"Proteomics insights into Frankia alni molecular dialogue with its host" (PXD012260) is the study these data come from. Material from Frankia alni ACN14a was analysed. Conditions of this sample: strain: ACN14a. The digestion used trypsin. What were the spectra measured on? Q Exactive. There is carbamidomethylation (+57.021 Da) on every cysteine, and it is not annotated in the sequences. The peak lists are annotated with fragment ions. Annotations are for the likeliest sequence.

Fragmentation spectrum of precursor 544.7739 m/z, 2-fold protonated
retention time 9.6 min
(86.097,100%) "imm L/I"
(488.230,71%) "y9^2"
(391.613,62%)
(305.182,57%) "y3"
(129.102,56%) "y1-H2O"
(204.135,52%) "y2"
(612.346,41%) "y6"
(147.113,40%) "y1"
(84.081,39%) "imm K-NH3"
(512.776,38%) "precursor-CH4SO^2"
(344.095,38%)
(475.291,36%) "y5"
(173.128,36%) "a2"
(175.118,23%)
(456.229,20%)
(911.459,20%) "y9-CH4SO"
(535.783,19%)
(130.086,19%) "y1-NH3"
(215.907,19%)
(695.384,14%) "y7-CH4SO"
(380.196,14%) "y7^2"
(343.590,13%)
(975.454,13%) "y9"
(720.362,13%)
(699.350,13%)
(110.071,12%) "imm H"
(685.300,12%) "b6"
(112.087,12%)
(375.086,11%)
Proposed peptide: LSEM(+15.99)HAVTGK
Reliability: 99%
Alternatives: nothing close
Chemical formula: C45H77N13O16S
Calculated monoisotopic mass: 1087.5332 Da
Error: +0.0 ppm
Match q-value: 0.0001
Measured neutral mass: 1087.533 Da